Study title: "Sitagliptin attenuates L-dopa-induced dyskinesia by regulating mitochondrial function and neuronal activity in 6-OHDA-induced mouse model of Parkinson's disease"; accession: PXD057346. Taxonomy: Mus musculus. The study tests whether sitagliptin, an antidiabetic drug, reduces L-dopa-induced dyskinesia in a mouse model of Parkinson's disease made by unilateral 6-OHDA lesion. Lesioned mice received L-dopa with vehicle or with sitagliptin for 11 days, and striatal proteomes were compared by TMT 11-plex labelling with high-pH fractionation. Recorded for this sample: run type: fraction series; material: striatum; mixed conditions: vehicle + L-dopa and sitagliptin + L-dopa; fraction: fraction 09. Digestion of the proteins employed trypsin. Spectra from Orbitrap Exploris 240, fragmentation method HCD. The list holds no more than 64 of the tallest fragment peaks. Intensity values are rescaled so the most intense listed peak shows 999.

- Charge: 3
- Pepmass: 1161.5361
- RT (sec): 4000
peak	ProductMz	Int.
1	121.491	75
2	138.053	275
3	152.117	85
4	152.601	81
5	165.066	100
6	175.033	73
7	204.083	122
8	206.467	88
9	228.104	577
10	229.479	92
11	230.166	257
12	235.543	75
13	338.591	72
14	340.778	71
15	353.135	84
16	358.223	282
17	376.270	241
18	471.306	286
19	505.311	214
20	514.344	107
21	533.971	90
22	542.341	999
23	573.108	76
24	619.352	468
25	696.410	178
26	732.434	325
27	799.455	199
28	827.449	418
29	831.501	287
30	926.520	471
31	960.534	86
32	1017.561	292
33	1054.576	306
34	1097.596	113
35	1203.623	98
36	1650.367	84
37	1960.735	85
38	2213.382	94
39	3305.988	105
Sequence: [+229.1629]-QLAPGMVQQM[+15.9949]QSVC[+57.0215]SDC[+57.0215]NGEGEVINEK[+229.1629], 99%
Modifications: a TMT 6/10/11-plex tag on the N-terminus, oxidation on M10, carbamidomethylation on C14, carbamidomethylation on C17 and a TMT 6/10/11-plex tag on K27 | Elemental formula: C136[13C]8H238N38[15N]2O51S4 | Precursor mass error: -14.0 ppm | Explained intensity: 69% | Backbone bonds with an ion: 15 of 26 | From protein: DnaJ homolog subfamily A member 2 (Dnaja2, Q9QYJ0) | Position in protein: 173-199
Identified fragments:
| m/z | ion |
|---|---|
| 230.166 | intact tag |
| 358.223 | b1 |
| 376.270 | y1 |
| 471.306 | b2 |
| 505.311 | y2 |
| 514.344 | a3 |
| 542.341 | b3 |
| 619.352 | y3 |
| 696.410 | b5 |
| 732.434 | y4 |
| 799.455 | a6 |
| 827.449 | b6 |
| 831.501 | y5 |
| 926.520 | b7 |
| 960.534 | y6 |
| 1017.561 | y7 |
| 1054.576 | b8 |
| 1203.623 | y9 |